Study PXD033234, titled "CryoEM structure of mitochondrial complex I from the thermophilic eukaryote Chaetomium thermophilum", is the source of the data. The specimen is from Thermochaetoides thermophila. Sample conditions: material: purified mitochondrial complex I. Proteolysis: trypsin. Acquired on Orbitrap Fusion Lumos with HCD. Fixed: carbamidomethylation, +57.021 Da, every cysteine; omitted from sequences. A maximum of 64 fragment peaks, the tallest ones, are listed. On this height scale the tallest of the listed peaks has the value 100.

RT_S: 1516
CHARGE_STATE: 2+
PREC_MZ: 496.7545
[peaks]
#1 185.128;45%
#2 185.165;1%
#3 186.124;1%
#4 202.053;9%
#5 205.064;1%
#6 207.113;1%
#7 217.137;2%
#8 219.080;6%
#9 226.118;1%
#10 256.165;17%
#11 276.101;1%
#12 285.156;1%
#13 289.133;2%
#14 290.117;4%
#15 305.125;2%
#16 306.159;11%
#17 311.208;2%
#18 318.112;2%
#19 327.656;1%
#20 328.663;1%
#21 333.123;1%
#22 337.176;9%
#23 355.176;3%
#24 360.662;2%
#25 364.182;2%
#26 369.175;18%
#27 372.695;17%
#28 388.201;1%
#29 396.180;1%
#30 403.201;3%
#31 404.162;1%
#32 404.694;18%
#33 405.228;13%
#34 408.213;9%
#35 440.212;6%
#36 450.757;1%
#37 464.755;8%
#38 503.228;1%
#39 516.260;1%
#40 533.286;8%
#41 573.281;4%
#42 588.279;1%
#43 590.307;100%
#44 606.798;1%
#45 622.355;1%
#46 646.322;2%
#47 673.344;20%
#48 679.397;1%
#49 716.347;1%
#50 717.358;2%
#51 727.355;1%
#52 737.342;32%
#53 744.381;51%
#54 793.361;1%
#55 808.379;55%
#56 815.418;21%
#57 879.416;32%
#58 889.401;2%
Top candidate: LAAM(ox)GQVMR, 99%
Elemental formula: C40H73N13O12S2
Precursor error: +0.1 ppm
Matched intensity: 92%
Bonds covered: 7 of 8
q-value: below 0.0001
From protein: Mitochondrial import receptor subunit-like protein (CTHT_0062880, G0SE88)
Residues: 609-617
Taxon: Chaetomium thermophilum
Precursor neutral mass: 991.494 Da
Peaks accounted for: b2 185.128 | internal M(ox)G 205.064 | internal AM(ox) 219.080 | b3 256.165 | internal AM(ox)G 276.101 | internal GQV 285.156 | y2-NH3 289.133 | internal AAM(ox) 290.117 | y2 306.159 | internal M(ox)GQ 333.123 | y6-CH4SO^2 337.176 | y6-NH3^2 360.662 | y6^2 369.175 | y7-CH4SO^2 372.695 | y3-NH3 388.201 | y7-NH3^2 396.180 | b4 403.201 | internal AM(ox)GQ 404.162 | y7^2 404.694 | y3 405.228 | y8-CH4SO^2 408.213 | y8^2 440.212 | parent-CH4SO^2 464.755 | y4-NH3 516.260 | y4 533.286 | y5-NH3 573.281 | b6 588.279 | y5 590.307 | y6-CH4SO 673.344 | y6 737.342 | y7-CH4SO 744.381 | y7 808.379 | y8-CH4SO 815.418 | y8 879.416